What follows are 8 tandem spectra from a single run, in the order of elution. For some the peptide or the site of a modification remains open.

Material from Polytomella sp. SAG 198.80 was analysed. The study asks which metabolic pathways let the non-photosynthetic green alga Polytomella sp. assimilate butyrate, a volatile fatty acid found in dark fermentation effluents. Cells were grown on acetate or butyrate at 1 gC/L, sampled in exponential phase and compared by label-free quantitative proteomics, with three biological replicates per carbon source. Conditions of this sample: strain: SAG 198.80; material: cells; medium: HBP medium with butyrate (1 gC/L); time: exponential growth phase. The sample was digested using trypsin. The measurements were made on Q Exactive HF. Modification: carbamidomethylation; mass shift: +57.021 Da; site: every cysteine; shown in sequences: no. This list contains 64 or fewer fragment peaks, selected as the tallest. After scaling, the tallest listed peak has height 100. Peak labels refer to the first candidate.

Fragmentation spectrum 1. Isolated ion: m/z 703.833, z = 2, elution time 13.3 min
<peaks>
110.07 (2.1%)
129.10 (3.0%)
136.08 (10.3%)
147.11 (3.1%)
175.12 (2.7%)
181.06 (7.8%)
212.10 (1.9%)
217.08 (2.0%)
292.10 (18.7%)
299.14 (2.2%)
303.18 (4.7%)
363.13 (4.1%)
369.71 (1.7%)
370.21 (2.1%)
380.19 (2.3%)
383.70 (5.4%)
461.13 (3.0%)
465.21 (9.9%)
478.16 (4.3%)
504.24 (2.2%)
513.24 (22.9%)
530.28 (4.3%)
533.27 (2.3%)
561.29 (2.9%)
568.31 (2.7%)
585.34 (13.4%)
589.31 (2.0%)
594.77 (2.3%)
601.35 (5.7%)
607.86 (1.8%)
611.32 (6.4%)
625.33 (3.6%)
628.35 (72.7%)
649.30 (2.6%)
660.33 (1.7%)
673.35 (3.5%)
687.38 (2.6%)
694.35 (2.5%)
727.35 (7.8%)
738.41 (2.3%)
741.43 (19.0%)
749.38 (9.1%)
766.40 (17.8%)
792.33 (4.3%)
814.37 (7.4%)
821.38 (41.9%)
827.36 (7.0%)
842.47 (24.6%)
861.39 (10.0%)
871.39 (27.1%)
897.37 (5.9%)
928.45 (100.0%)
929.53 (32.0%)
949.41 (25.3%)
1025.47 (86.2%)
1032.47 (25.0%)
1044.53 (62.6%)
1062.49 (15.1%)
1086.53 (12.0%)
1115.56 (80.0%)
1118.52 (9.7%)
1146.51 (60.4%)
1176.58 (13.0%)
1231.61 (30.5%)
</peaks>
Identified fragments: y1 +R (175.12); y2 +Q (303.18); y5 +PVE (628.35); y6 +L (741.43); y7 +T (842.47); y9 +DS (1044.53); y10 +A (1115.56); b2 +M[Dioxidation]Q (292.10); b3 +A (363.13); b4 +D (478.16); y5-NH3 (611.32); b4-NH3 (461.13)
First choice: M[Dioxidation]QADSTLPVEQR
ID confidence: 0.85
Formula: C56H95N17O23S
Source protein: Uncharacterized protein (PPAR00522_LOCUS8147, A0A6U0UXS4)
Neutral mass: 1405.651 Da

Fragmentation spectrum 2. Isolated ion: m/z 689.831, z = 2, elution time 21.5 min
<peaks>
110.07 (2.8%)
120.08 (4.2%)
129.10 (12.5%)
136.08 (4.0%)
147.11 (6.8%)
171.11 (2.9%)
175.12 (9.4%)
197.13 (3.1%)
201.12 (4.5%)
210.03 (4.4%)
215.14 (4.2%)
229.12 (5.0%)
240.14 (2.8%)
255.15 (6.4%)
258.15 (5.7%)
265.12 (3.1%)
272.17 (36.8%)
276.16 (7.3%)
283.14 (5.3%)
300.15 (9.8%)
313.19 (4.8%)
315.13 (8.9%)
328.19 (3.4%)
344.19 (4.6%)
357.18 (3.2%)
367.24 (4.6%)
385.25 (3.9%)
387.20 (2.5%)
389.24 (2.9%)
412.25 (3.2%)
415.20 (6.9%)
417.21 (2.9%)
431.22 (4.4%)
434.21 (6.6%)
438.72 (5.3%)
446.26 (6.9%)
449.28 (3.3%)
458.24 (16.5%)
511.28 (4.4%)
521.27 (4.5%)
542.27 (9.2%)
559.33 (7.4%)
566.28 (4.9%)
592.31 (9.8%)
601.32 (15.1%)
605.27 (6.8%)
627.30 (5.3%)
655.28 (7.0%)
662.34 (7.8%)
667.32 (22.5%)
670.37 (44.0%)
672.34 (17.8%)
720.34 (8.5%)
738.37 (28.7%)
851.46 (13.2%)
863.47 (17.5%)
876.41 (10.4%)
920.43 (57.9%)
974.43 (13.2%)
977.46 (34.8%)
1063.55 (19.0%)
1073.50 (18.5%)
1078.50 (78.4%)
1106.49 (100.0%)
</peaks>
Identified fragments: y1 +R (175.12); y2 +P (272.17); y4 +GE (458.24); y6 +FD (720.34); y7++ +R (438.72); b3 +TWV (387.20); b7 (920.43); b8 +G (977.46); b9 +E (1106.49); y2-NH3 (255.15); y8-NH3 (974.43); y9-NH3 (1073.50); imm F (120.08)
First choice: TWVDRFDGEPR at M+1
ID confidence: 0.99
Formula: C61H88N18O19
Source protein: Acetolactate synthase (PPAR00522_LOCUS22260, A0A7S0YXN6)
Neutral mass: 1377.647 Da (M+1 peak)

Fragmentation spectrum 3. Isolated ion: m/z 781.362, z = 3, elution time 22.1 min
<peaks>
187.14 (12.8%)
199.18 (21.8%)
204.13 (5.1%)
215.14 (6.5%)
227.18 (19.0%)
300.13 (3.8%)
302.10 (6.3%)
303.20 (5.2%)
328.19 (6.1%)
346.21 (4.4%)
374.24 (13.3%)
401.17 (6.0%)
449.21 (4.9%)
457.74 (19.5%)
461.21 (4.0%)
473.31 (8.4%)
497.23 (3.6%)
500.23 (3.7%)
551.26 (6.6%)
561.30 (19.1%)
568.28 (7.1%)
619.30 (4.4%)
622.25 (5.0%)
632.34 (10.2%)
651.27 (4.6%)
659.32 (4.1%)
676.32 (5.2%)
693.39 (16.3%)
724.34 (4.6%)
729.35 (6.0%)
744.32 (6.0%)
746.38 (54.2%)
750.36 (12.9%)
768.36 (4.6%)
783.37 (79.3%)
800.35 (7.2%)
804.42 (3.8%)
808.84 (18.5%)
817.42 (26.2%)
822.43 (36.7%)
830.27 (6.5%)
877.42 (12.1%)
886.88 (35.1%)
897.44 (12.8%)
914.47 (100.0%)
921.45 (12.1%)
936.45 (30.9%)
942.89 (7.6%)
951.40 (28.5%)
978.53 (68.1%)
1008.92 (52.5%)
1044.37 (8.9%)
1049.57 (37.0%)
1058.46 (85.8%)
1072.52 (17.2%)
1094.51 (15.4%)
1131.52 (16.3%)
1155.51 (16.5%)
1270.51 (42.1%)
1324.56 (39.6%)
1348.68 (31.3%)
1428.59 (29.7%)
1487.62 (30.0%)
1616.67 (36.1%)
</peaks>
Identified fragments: y3 +QAK (346.21); y5 +SQ (561.30); y6 +A (632.34); y7 +N (746.38); y8 +A (817.42); y9 +P (914.47); y9++ (457.74); y11 +GT (1072.52); y13 +D[Cation:Na]D (1324.56); y14 +Y (1487.62); y14++ (744.32); y15 +E (1616.67); y15++ (808.84); y17++ +GV (886.88); y18++ +E (951.40); y19++ +D (1008.92); y20++ +V (1058.46); b2 +IL (227.18); b10 (1155.51); b13 +DGT (1428.59); y7-NH3 (729.35); y9-NH3 (897.44); y18-NH3++ (942.89); a2 (199.18); DEG internal (302.10); VDEG internal (401.17)
First choice: ILVDEGVEYDDGTPANASQQAK with a sodium ion in place of a proton (+21.982 Da) (unlocalised)
ID confidence: 0.90
Source protein: Cytochrome c domain-containing protein (PPAR00522_LOCUS13016, A0A7S0V9L0)
Neutral mass: 2341.064 Da

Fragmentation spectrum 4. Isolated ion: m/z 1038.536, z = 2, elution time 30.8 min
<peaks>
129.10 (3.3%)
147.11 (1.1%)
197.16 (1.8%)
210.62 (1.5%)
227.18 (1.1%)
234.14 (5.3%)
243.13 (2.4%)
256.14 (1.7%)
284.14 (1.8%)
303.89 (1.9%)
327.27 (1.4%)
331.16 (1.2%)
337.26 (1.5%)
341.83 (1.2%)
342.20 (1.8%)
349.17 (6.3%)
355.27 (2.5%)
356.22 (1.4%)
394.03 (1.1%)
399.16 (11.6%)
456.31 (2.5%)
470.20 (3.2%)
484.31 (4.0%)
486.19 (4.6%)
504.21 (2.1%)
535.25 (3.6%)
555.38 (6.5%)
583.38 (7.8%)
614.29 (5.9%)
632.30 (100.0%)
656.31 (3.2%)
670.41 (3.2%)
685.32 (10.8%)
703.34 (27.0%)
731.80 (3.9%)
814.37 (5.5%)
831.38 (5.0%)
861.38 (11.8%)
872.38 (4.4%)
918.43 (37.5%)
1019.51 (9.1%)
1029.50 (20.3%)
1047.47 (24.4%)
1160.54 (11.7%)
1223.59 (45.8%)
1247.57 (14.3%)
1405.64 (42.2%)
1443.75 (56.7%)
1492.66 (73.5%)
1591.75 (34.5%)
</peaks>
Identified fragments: y1 +K (147.11); y2 +S (234.14); y3 +D (349.17); y4 +W (535.25); y5 +P (632.30); y6 +A (703.34); y7 +Q (831.38); y8 +S (918.43); y9 +E (1047.47); y10 +L (1160.54); y11 +S (1247.57); y13 +GT (1405.64); y14 +S (1492.66); y15 +V (1591.75); b3 +KIL (355.27); b4 +E (484.31); b5 +V (583.38); b6 +S (670.41); b14 (1443.75); y1-H2O (129.10); y3-H2O (331.16); y5-H2O (614.29); y6-H2O (685.32); y7-NH3 (814.37); b3-H2O (337.26); a3 (327.27); a4 (456.31); a5 (555.38); precursor-NH3++ (1029.50); IL internal (227.18); LE internal (243.13); PW-CO internal (256.14); PW internal (284.14); LEV internal (342.20); ILE internal (356.22); PWD internal (399.16); APWD internal (470.20); PWDS internal (486.19)
First choice: KILEVSGTSLESQAPWDSK at M+1
ID confidence: 0.99
Formula: C91H147N23O32
Source protein: Phosphoribosylformylglycinamidine cyclo-ligase (PPAR00522_LOCUS17058, A0A7S0VJZ2)
Neutral mass: 2075.057 Da (M+1 peak)

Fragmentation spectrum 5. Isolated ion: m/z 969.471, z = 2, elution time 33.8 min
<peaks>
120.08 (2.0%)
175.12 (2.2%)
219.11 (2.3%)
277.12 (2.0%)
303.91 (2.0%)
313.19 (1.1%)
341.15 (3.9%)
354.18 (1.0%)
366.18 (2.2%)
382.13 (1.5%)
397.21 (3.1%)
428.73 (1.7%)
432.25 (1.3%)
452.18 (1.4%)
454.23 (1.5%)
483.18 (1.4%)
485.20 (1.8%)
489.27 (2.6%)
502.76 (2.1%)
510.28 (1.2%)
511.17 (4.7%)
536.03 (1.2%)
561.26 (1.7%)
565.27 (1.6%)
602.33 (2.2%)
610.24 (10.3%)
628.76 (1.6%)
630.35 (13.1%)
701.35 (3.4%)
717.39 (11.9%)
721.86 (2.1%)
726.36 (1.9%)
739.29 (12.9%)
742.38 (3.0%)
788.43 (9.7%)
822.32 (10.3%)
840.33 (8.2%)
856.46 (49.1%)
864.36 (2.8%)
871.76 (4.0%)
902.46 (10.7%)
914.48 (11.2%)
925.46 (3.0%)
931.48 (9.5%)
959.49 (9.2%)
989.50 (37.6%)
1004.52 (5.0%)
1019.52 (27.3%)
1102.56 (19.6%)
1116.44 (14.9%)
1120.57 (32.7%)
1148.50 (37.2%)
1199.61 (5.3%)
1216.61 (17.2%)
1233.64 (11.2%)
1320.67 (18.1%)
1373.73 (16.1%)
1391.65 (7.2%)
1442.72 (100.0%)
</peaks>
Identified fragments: y1 +R (175.12); y6 (630.35); y7 +S (717.39); y8 +A (788.43); y9 +N (902.46); y10 +S (989.50); y11 +L (1102.56); y12 +N (1216.61); y14 +PE (1442.72); y14++ (721.86); b2 +AF (219.11); b3 +F (366.18); y12-NH3 (1199.61); PEN internal (341.15); PENL internal (454.23); imm F (120.08)
First choice: AFFEPENLSNASPATVSR at M+1
ID confidence: 0.99
Formula: C85H129N23O29
Neutral mass: 1936.927 Da (M+1 peak)

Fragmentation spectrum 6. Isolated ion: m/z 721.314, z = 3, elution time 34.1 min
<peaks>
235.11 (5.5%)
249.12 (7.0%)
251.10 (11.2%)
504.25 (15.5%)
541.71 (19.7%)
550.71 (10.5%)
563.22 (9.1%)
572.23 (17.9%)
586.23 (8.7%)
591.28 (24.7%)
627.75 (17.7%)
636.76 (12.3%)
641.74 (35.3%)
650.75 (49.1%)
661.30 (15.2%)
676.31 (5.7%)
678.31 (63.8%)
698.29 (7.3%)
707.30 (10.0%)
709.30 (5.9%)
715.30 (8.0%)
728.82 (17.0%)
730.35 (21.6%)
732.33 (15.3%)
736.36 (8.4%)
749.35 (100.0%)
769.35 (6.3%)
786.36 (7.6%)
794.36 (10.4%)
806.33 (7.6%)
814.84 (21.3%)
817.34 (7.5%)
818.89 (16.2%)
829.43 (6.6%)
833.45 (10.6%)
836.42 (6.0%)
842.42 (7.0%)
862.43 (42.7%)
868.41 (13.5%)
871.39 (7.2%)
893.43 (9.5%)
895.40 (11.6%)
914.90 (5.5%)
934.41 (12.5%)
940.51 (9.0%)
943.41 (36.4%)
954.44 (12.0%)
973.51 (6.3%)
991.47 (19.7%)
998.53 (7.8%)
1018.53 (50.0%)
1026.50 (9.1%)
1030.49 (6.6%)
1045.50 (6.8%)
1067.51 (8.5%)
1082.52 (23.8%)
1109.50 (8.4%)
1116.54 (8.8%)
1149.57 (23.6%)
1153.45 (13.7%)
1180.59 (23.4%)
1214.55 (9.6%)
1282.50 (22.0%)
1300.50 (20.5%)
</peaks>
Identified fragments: y5 (504.25); y7 +SS (678.31); y8 +A (749.35); y9 +I (862.43); y10 +E (991.47); y16++ (814.84); y17++ +I (871.39); y18++ +S (914.90); y19++ +G (943.41); b6 (591.28); b12 (1300.50); y7-NH3 (661.30); y8-NH3 (732.33); y11-NH3 (1045.50); y16-NH3++ (806.33); y19-H2O++ (934.41); b11-H2O (1153.45); b12-H2O (1282.50); a2 (249.12); precursor-H2O+++ (715.30)
First choice: EFGSIGDIENAEIASSGGQSR + a calcium ion in place of two protons (+37.947 Da) (site open)
ID confidence: 0.90
Source protein: RRM domain-containing protein (PPAR00522_LOCUS3053, A0A7S0YB34)
Neutral mass: 2160.920 Da

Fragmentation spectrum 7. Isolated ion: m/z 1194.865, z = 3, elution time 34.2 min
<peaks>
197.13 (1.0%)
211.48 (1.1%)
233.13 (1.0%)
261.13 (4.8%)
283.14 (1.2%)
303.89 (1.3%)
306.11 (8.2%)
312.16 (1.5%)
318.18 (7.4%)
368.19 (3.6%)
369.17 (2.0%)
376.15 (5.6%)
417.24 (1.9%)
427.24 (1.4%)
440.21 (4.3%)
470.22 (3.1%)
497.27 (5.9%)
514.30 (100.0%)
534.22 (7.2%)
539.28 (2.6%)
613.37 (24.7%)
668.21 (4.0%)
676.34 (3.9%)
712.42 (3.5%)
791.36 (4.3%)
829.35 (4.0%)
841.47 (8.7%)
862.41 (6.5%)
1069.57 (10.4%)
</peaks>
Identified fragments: y3 +GNK (318.18); y4 +V (417.24); y5 +P (514.30); y6 +V (613.37); y7 +V (712.42); y8 +E (841.47); y10 +DL (1069.57); b3 +SAM[Oxidation] (306.11); b5 +LD (534.22); y5-NH3 (497.27); b5-CH4SO (470.22); VP internal (197.13); PDV internal (312.16); PVGN internal (368.19); M[Oxidation]LD internal (376.15); PDVQ internal (440.21); PDVQV internal (539.28); PDVQVH internal (676.34)
First choice: SAM[Oxidation]LDPDVQVHDANDDLDDADDQDLEVVPVGNK at M+2
ID confidence: 0.65
Runners-up: SAM[Oxidation]LDPDVQVHDAN[Deamidated]DDLDDADDQDLEVVPVGNK at M+1, probability 0.15
The extra dalton could be deamidation or an isotope peak.
Neutral mass: 3581.573 Da (M+2 peak)

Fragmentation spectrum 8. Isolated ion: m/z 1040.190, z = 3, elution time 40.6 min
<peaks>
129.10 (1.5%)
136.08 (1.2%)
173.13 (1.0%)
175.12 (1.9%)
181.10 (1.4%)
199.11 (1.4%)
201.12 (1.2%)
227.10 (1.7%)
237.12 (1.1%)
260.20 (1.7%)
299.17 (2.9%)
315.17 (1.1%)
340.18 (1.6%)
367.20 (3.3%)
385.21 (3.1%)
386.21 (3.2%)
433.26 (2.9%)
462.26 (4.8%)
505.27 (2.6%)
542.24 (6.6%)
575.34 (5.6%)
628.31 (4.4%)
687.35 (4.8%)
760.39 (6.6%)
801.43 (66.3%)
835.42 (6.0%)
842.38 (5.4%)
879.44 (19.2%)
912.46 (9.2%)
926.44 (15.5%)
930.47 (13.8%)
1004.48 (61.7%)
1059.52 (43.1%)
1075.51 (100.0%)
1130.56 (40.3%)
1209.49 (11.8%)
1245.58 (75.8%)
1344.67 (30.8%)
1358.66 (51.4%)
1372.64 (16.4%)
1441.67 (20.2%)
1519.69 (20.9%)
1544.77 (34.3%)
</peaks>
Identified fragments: y2 +LK (260.20); y4 +SD (462.26); y5 +I (575.34); y7 +PE (801.43); y8 +E (930.47); y9 +E (1059.52); y10 +A (1130.56); y11 +D (1245.58); y12 +L (1358.66); b3 +YLR (433.26); b9 (1004.48); b10 +A (1075.51); b17++ (879.44); y1-H2O (129.10); y6-NH3 (687.35); y8-H2O (912.46); b12-H2O++ (628.31); b16-NH3++ (835.42); TV-CO internal (173.13); PT-H2O internal (181.10); PT internal (199.11); TV internal (201.12); EP internal (227.10); LNA internal (299.17); SLN internal (315.17); PEI internal (340.18); PTVS internal (385.21); SLNA internal (386.21); PEISD internal (542.24); imm Y (136.08)
First choice: YLRPSGSQDAPTVSLNALDAEEPEISDLK at M+3
ID confidence: 0.90
Formula: C134H215N35O50
Source protein: ABC-type uncharacterized transport system domain-containing protein (PPAR00522_LOCUS5745, A0A7S0UQY0)
Neutral mass: 3117.548 Da (M+3 peak)